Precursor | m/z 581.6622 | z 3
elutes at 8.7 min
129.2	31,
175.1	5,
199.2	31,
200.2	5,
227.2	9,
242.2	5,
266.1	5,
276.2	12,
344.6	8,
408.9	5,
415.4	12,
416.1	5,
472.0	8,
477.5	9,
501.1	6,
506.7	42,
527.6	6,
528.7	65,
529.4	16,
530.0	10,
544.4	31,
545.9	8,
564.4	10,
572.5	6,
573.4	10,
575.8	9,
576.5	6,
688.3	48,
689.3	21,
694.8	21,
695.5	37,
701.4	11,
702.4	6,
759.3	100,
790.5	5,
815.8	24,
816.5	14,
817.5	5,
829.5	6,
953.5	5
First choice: ILKGQLHHKPGEETR - 0.99
Mods: none | Formula: C76H127N25O22 | Theoretical neutral mass: 1741.9588 Da | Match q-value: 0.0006
Ions assigned: 175.1: y1; 199.2: a2; 227.2: b2; 276.2: y2; 344.6: y6²⁺; 408.9: y7²⁺; 477.5: y8²⁺; 506.7: y13³⁺; 528.7: b9²⁺; 544.4: y14³⁺; 545.9: y9²⁺; 573.4: y5-H2O; 575.8: precursor-H2O³⁺; 688.3: y6; 689.3: y6+i; 694.8: y12²⁺; 759.3: y13²⁺; 790.5: b7; 815.8: y14²⁺; 816.5: y7; 817.5: y7+i; 953.5: y8

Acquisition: Derived from Sus scrofa domesticus. The sample: strain: Duroc; material: seminal plasma extracellular vesicles; method: nano-LC C18, Orbitrap Fusion Lumos, positive mode, data-dependent acquisition. For digestion, trypsin was used. The experiment used HCD for fragmentation. Fragment tolerance: 0.5 m/z.